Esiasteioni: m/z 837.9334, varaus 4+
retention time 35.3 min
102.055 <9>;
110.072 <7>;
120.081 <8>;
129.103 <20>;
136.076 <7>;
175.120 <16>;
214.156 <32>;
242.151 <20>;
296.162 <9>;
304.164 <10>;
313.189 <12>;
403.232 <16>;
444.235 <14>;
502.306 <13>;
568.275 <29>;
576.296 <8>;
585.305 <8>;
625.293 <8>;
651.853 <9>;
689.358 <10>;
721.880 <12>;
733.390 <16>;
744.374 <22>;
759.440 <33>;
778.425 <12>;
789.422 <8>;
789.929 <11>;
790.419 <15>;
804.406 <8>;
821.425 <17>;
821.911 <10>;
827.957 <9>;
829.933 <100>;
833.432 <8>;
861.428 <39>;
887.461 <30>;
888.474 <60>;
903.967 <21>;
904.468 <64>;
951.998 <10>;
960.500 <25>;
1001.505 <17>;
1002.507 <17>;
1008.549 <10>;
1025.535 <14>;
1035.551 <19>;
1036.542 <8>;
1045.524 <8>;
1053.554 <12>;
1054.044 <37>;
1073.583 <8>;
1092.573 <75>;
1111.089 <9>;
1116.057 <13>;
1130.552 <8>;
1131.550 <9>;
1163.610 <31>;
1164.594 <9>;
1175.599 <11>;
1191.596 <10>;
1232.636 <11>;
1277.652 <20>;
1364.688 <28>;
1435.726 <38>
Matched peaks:
| m/z | ion |
|---|---|
| 175.12 | y1 |
| 689.36 | y6 |
| 790.42 | y7 |
| 887.46 | y8 |
| 444.24 | y8^2 |
| 1001.51 | y9 |
| 1130.55 | y10 |
| 789.42 | b14^2 |
| 903.97 | b16^2 |
| 960.50 | b17^2 |
| 1053.55 | b19^2 |
| 821.43 | b22^3 |
| 585.31 | y5-NH3 |
| 952.00 | b17-NH3^2 |
| 833.43 | precursor-H2O^4 |
| 102.06 | immonium E |
| 110.07 | immonium H |
| 136.08 | immonium Y |
| 789.93 | b14^2 13C |
| 1002.51 | y9 13C |
| 1131.55 | y10 13C |
Candidates, best first: {"VARPVVDQLDHAYLNDIEGLENPTSENIAR": "90%"}
Mods: none; Formula: C144H230N42O50; Monoisotopic mass: 3347.6746 Da; Explained intensity: 23%; Order not fixed by the main ion series: V1-L14, N15-D16, E18-G19, S25-A29

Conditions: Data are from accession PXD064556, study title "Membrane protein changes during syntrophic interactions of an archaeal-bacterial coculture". Organisms in this study: Nitratidesulfovibrio vulgaris str. Hildenborough and Methanococcus maripaludis S2. Recorded for this sample: material: whole cells; medium: CCMA medium, anaerobic, 37 °C; time: stationary phase. Protein cleavage by trypsin. The fragmentation method was HCD, and the measurements were made on Orbitrap Exploris 480.